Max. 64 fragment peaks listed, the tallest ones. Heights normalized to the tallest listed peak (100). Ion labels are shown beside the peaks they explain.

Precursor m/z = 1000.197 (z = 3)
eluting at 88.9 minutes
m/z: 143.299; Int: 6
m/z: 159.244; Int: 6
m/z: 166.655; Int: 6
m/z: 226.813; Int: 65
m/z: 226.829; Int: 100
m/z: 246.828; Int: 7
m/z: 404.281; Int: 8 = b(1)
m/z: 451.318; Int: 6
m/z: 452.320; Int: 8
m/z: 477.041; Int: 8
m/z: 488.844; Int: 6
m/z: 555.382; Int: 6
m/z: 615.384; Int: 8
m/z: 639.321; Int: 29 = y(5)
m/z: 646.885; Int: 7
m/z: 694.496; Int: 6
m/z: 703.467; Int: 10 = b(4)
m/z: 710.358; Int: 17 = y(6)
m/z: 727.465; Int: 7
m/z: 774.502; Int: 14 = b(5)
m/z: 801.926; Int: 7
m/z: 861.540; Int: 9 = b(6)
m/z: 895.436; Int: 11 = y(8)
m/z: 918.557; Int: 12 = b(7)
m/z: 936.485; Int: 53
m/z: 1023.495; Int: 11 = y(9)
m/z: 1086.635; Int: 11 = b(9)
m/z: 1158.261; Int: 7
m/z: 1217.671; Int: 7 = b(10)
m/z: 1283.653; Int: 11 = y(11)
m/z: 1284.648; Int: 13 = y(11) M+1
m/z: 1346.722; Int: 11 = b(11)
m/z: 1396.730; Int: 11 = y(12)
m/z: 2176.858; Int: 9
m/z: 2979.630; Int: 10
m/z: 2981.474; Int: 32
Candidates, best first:
* (tmtpro)-VLSVASGPAMEQQIFLQNAAPFYGR	confident
Calculated mass: 2997.5707 Da | Cleavages seen: 14 of 24 | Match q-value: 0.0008

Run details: The peptides come from proteins digested with trypsin. For these measurements the instrument was Orbitrap Fusion Lumos.